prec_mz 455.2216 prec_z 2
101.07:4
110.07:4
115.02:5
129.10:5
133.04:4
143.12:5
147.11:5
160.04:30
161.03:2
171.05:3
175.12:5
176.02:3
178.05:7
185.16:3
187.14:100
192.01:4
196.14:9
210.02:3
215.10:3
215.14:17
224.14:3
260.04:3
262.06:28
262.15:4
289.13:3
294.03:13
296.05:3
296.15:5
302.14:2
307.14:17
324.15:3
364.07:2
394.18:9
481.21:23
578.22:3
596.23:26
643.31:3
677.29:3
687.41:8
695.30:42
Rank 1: TLVDSSC[Carbamidomethyl]K
Confidence: almost certain
PTMs: carbamidomethylation on C7
Molecular formula: C36H64N10O15S
Precursor error: +1.4 ppm
Intensity explained: 62%
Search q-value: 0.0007
Protein match: Melanoma-associated antigen B4 (Mageb4, A2A9R3)
Measured neutral mass: 908.429 Da
Cleavage: one end was not made by the enzyme
Explained peaks:
187.14	a2
695.30	y6
596.23	y5
481.21	y4
215.14	b2
307.14	y2
394.18	y3
129.10	y1-H2O
147.11	y1
133.04	imm C(cam)
677.29	y6-H2O
215.10	VD internal
289.13	y2-H2O
578.22	y5-H2O
302.14	VDS internal

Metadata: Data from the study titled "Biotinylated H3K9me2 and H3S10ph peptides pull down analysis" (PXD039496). Sample origin: Mus musculus. Sample details: strain: EGFP-SSC cell line; material: spermatogonial stem cell lysate; treatment: H3K9me2 peptide bait; time: 48 h differentiation co-culture; extract: biotin-streptavidin peptide pull-down, on-bead digest. Protease used: trypsin. Source instrument: Orbitrap Fusion Lumos. The software merged each recognised isotope cluster into one peak at charge 1.